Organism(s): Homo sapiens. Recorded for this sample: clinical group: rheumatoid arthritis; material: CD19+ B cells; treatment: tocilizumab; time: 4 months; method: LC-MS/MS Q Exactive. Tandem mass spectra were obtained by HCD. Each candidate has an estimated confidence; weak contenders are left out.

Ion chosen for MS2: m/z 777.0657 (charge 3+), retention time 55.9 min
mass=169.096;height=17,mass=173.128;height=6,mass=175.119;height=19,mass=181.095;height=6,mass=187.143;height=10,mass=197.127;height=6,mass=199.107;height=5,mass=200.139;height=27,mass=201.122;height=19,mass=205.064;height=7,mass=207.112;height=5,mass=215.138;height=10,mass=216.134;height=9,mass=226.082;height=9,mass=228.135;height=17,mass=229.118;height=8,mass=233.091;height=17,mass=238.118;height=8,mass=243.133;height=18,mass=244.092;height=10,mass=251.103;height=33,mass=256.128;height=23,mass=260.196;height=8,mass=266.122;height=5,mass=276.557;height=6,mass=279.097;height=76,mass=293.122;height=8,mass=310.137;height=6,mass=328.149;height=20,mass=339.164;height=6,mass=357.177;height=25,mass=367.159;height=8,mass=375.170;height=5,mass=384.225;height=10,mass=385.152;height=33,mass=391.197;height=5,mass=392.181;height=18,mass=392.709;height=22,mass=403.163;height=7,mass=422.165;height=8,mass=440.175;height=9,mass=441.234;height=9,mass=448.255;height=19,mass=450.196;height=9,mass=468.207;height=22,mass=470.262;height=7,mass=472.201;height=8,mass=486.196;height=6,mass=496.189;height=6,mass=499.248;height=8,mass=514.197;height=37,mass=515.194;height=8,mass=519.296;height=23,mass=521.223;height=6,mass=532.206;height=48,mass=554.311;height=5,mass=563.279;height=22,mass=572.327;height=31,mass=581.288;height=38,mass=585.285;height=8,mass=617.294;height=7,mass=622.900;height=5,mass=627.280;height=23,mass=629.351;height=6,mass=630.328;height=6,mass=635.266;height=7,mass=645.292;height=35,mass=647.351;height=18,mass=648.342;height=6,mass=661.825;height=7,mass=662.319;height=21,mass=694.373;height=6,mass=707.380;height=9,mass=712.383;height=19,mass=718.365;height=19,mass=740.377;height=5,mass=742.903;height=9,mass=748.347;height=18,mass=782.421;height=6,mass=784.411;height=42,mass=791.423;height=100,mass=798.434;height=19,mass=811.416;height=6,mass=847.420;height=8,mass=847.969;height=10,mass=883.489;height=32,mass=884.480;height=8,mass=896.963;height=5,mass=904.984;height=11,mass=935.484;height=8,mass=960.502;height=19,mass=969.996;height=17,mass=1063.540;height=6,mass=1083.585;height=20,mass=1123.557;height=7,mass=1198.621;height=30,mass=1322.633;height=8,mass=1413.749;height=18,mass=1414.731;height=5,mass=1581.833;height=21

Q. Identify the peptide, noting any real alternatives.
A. YDLENLPASKDSIVHQAGMLK (0.99)

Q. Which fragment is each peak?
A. 260.196 y2; 448.255 y4; 519.296 y5; 647.351 y6; 784.411 y7; 392.709 y7^2+; 883.489 y8; 1083.585 y10; 1198.621 y11; 1413.749 y13; 707.380 y13^2+; 742.903 y14^2+; 1581.833 y15; 791.423 y15^2+; 847.969 y16^2+; 904.984 y17^2+; 279.097 b2; 392.181 b3; 521.223 b4; 635.266 b5; 748.347 b6; 630.328 y6-17; 782.421 y15-18^2+; 960.502 y18-18^2+; 251.103 a2; 238.118 PAS-18 internal; 256.128 PAS internal; 339.164 LEN-18 internal; 357.177 LEN internal; 384.225 PASK internal; 470.262 LENL internal; 472.201 DLEN internal; 499.248 PASKD internal

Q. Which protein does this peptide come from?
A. Actin-related protein 2/3 complex subunit 2 (ARPC2, O15144), residues 97 to 117.

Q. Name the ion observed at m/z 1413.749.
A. m/z 1413.749 = y13; the last 13 residues (SKDSIVHQAGMLK), charge 1+.

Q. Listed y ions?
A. y2, y4, y5, y6, y7, y8, y10, y11, y13, y14, y15, y16 and y17.